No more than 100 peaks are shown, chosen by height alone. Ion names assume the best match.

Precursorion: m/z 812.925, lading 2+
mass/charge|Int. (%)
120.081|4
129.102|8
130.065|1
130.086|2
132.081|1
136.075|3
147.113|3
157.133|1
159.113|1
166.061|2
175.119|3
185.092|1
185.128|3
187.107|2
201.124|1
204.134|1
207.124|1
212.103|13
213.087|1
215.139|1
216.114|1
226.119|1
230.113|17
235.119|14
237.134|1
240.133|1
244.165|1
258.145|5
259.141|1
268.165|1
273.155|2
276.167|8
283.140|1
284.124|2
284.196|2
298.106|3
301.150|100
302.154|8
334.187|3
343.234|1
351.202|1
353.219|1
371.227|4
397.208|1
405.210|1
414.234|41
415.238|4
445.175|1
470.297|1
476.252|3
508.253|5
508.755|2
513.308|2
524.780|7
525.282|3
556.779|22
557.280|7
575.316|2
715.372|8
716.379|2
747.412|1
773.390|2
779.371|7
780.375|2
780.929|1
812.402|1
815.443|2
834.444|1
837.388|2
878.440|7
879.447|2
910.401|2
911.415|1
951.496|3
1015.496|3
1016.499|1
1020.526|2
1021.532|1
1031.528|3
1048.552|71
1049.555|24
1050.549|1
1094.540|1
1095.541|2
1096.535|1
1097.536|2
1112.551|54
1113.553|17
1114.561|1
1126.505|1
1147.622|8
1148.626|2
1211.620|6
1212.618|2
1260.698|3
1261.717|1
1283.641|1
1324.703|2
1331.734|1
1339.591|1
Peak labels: 157.13 internal AL-CO; 175.12 y1; 185.13 internal AL; 207.12 internal PH-CO; 212.10 b2-H2O; 230.11 b2; 235.12 internal PH; 237.13 internal HV; 259.14 y2-NH3; 273.16 a3; 276.17 y2; 283.14 b3-H2O; 284.20 internal VAL; 301.15 b3; 302.15 b3 isotope; 334.19 internal VPH; 405.21 y3; 414.23 b4; 415.24 b4 isotope; 476.25 y9-CH4SO^2; 508.25 y9^2; 508.76 y9^2 isotope; 513.31 b5; 524.78 y10-CH4SO^2; 525.28 y10-CH4SO^2 isotope; 556.78 y10^2; 557.28 y10^2 isotope; 575.32 y5; 715.37 y7-CH4SO; 716.38 y7-CH4SO isotope; 747.41 b7; 779.37 y7; 780.38 y7 isotope; 780.93 precursor-CH4SO^2; 878.44 y8; 879.45 y8 isotope; 951.50 y9-CH4SO; 1015.50 y9; 1016.50 y9 isotope; 1048.55 y10-CH4SO; 1049.56 y10-CH4SO isotope; 1050.55 y10-CH4SO 2nd isotope; 1094.54 y10-H2O; 1112.55 y10; 1113.55 y10 isotope; 1114.56 y10 2nd isotope; 1147.62 y11-CH4SO; 1148.63 y11-CH4SO isotope; 1211.62 y11; 1212.62 y11 isotope; 1260.70 y12-CH4SO; 1324.70 y12; 1331.73 y13-CH4SO
First choice: [Carbamyl]-SVALVPHVGM[Oxidation]GLETR
Certainty: fairly high, 90%
Modifications: carbamylation on the N-terminus and oxidation on M10
Monoisotopic mass: 1623.8403 Da
Intensity explained: 86%
Order not shown by the fragments: S1-V2, G9-M10, G11-L12

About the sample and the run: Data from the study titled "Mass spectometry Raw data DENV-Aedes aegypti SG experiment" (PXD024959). Organisms in this study: Aedes aegypti and Dengue virus. Digested with trypsin.